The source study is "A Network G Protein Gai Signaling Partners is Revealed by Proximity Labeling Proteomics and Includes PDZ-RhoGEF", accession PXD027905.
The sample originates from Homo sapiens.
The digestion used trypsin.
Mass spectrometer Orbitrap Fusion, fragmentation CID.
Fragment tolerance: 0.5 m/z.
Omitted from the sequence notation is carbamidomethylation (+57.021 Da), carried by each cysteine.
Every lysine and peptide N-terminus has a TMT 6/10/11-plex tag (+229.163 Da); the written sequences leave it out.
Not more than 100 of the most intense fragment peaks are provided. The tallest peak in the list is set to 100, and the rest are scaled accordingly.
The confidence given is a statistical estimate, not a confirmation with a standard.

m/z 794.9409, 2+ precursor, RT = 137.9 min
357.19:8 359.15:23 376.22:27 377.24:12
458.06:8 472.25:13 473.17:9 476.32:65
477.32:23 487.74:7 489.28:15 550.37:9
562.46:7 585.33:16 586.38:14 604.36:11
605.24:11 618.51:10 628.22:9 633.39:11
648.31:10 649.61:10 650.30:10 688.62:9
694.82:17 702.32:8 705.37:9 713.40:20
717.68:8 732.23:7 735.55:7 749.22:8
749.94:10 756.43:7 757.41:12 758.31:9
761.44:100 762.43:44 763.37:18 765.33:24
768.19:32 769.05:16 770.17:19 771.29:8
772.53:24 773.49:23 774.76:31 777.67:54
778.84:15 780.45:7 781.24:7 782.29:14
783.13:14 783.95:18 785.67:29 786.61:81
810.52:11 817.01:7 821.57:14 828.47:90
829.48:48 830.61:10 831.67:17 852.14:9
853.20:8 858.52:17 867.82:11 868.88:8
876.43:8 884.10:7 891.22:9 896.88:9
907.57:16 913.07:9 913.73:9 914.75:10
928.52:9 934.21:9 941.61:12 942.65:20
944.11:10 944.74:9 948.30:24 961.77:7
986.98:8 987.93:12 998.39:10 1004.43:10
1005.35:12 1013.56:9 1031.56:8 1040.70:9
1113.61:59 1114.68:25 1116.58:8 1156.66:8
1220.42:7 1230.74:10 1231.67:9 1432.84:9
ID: ELLQDIGDTLSR 99%
Formula: C65[13C]4H118N17[15N]O24
Precursor error: +0.1 ppm
Share of listed intensity explained: 36%
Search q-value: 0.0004
Source protein: Zinc finger protein RFP (TRIM27, P14373)
Position in protein: 246-257
Protein's organism: Homo sapiens
Stretches of unproven order: G7-D8, T9-R12
What each peak is: y4 = 476.32; y6 = 648.31; y7 = 761.44; y8 = 876.43; y9 = 1004.43; y11 = 1230.74; b1 = 359.15; b2 = 472.25; b3 = 585.33; b4 = 713.40; b5 = 828.47; b6 = 941.61; b8 = 1113.61; y3-H2O = 357.19; b5-H2O = 810.52; y4 isotope = 477.32; y7 isotope = 762.43; b5 isotope = 829.48; b8 isotope = 1114.68; y11 isotope = 1231.67